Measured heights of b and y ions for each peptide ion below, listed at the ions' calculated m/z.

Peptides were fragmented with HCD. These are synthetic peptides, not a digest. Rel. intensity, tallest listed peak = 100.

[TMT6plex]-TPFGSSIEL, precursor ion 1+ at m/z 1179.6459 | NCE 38
261.145 2 y2
331.218 100 b1
428.271 2 b2
575.339 14 b3
632.361 13 b4
719.393 15 b5
806.425 19 b6
849.435 4 y8
919.509 4 b7
1048.551 4 b8

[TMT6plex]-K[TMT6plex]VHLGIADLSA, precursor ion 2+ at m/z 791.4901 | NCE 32
177.087 2 y2
497.334 34 b5^2+
553.876 23 b6^2+
587.428 6 b1
589.395 17 b7^2+
646.908 100 b8^2+
686.497 4 b2
703.450 15 b9^2+
746.966 7 b10^2+
823.555 5 b3
896.484 1 y9
936.639 1 b4
993.661 1 b5

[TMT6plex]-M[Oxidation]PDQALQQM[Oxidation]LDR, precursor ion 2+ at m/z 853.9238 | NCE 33
175.119 93 y1
290.146 5 y2
377.206 100 b1
403.230 7 y3
550.265 4 y4
589.285 31 b3
665.825 5 y11^2+
678.324 4 y5
717.344 5 b4
788.381 15 b5
806.383 7 y6
901.465 13 b6
919.467 4 y7
990.504 5 y8
1029.524 5 b7
1118.562 22 y9
1157.582 4 b8
1330.642 29 y11
1532.729 4 b11

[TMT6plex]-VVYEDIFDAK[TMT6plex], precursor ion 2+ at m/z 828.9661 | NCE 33
329.239 61 b1
376.276 19 y1
428.307 46 b2
447.313 100 y2
562.340 13 y3
591.370 15 b3
709.408 18 y4
720.413 14 b4
822.492 26 y5
835.440 42 b5
937.519 10 y6
948.524 11 b6
1066.562 9 y7
1095.592 5 b7
1210.619 26 b8
1229.625 14 y8
1281.656 3 b9
1328.694 15 y9

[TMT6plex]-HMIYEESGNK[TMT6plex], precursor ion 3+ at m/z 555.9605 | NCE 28
245.663 5 y2^2+
249.638 6 b2^2+
306.180 22 b3^2+
317.690 12 y4^2+
367.229 14 b1
376.276 36 y1
387.712 36 b4^2+
452.233 68 b5^2+
490.319 48 y2
498.270 47 b2
516.755 56 b6^2+
528.264 5 y7^2+
547.340 78 y3
560.271 16 b7^2+
611.354 100 b3
634.372 78 y4
763.415 33 y5
774.417 37 b4
892.457 16 y6
903.460 33 b5
1032.502 13 b6
1055.521 4 y7

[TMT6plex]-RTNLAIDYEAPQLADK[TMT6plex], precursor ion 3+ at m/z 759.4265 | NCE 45
301.185 8 b3^2+
357.727 11 b4^2+
376.276 100 y1
386.271 10 b1
393.245 29 b5^2+
449.787 11 b6^2+
487.319 5 b2
491.303 30 y2
507.301 90 b7^2+
562.340 45 y3
588.832 9 b8^2+
601.362 7 b3
653.354 13 b9^2+
675.424 31 y4
714.446 8 b4
785.483 23 b5
803.482 5 y5
898.567 5 b6
900.535 14 y6
971.572 5 y7
1013.594 55 b7
1176.657 3 b8
1305.700 7 b9

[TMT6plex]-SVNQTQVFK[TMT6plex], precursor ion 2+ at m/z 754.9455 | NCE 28
317.202 72 b1
376.276 100 y1
416.271 70 b2
523.344 98 y2
530.314 40 b3
622.413 41 y3
658.372 39 b4
750.471 28 y4
759.420 28 b5
851.519 32 y5
887.478 30 b6
979.577 9 y6
986.547 30 b7
1093.620 22 y7
1133.615 16 b8
1192.689 9 y8

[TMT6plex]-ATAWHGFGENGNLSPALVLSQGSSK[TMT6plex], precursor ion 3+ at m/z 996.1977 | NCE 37
301.207 12 b1
376.276 70 y1
398.719 14 b5^2+
402.255 11 b2
427.230 38 b6^2+
463.308 29 y2
468.272 5 y7^2+
473.292 29 b3
500.764 17 b7^2+
529.274 18 b8^2+
550.340 26 y3
593.796 30 b9^2+
607.361 84 y4
650.817 32 b10^2+
658.393 4 y11^2+
659.371 49 b4
679.328 28 b11^2+
735.420 36 y5
736.349 90 b12^2+
792.891 45 b13^2+
796.430 51 b5
822.452 100 y6
836.407 38 b14^2+
853.452 20 b6
884.934 8 b15^2+
920.452 22 b16^2+
935.536 84 y7
976.994 6 b17^2+
1000.520 15 b7
1034.604 35 y8
1057.542 6 b8
1147.688 16 y9
1186.584 6 b9
1218.725 6 y10
1315.778 28 y11
1402.810 8 y12
1471.692 5 b12

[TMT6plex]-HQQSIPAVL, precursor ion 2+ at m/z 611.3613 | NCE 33
132.102 3 y1
231.170 24 y2
302.207 3 y3
355.693 56 b4^2+
367.229 10 b1
399.260 50 y4
412.235 52 b5^2+
460.761 23 b6^2+
495.288 7 b2
496.280 31 b7^2+
545.814 2 b8^2+
623.346 11 b3
710.378 46 b4
823.462 100 b5
991.552 16 b7
1090.621 2 b8

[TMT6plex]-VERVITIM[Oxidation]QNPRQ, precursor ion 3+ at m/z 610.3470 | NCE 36
147.076 39 y1
303.178 6 y2
307.695 100 b3^2+
329.239 20 b1
357.229 15 b4^2+
400.230 69 y3
413.771 25 b5^2+
458.281 28 b2
464.295 49 b6^2+
514.273 41 y4
520.837 51 b7^2+
594.355 21 b8^2+
614.382 6 b3
642.332 61 y5
658.384 24 b9^2+
715.405 64 b10^2+
789.367 25 y6
826.535 6 b5
902.451 11 y7
927.582 7 b6
1003.499 7 y8
1040.667 6 b7

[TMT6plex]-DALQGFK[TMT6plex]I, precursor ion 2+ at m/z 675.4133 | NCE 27
345.197 55 b1
416.234 29 b2
489.360 20 y2
529.318 40 b3
609.866 100 b7^2+
636.428 11 y3
657.377 50 b4
693.450 52 y4
714.398 11 b5
821.508 32 y5
861.467 13 b6
934.592 15 y6
1005.629 27 y7

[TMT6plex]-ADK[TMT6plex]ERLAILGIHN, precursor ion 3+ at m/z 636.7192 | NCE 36
133.061 6 y1
270.120 28 y2
301.207 2 b1
333.700 1 y6^2+
416.234 5 b2
529.822 4 b5^2+
553.309 2 y5
586.364 3 b6^2+
621.882 9 b7^2+
678.424 10 b8^2+
734.966 9 b9^2+
763.477 100 b10^2+
820.019 38 b11^2+